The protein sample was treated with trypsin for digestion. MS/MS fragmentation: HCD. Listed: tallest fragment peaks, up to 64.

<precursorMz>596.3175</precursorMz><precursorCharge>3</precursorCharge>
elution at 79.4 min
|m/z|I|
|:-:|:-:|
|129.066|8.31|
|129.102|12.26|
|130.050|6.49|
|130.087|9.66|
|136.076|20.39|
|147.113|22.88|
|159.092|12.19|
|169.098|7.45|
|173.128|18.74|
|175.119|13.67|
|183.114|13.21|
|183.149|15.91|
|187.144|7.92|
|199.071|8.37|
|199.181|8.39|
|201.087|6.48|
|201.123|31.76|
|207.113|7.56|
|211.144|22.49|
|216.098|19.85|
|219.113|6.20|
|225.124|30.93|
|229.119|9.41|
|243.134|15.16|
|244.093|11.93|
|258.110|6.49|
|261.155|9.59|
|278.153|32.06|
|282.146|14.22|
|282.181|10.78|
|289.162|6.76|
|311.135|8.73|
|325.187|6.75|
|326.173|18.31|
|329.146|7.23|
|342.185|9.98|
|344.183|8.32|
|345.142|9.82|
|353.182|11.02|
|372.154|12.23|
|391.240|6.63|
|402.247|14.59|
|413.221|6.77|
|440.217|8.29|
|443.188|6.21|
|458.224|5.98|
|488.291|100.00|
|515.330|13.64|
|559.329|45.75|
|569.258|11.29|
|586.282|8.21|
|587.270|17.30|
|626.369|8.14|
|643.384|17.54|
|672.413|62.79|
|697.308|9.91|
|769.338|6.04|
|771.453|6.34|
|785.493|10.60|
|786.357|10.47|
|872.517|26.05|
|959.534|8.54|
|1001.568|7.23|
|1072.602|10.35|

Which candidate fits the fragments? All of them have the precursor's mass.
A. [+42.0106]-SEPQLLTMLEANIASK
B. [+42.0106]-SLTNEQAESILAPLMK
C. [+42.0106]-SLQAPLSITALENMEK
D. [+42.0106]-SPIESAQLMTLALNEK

The answer is B.

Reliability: 99%
Peak annotations: 129.10 [y1-H2O+]; 130.05 [b1+]; 130.09 [y1-NH3+]; 147.11 [y1+]; 169.10 [AP internal]; 173.13 [SI-CO internal]; 183.11 [SI-H2O internal]; 183.15 [PL-CO internal]; 201.09 [AE internal]; 201.12 [SI internal]; 211.14 [PL internal]; 216.10 [TN internal]; 225.12 [b2-H2O+]; 243.13 [b2+]; 244.09 [NE internal]; 258.11 [EQ internal]; 278.15 [y2+]; 282.18 [LAP internal]; 311.14 [EQA-H2O internal]; 326.17 [b3-H2O+]; 329.15 [EQA internal]; 342.19 [PLM internal]; 344.18 [b3+]; 345.14 [TNE internal]; 372.15 [NEQ internal]; 391.24 [y3+]; 413.22 [APLM internal]; 440.22 [b4-H2O+]; 443.19 [NEQA internal]; 458.22 [b4+]; 488.29 [y4+]; 559.33 [y5+]; 569.26 [b5-H2O+]; 587.27 [b5+]; 672.41 [y6+]; 697.31 [b6-H2O+]; 769.34 [b7-NH3+]; 785.49 [y7+]; 786.36 [b7+]; 872.52 [y8+]; 1001.57 [y9+]; 1072.60 [y10+]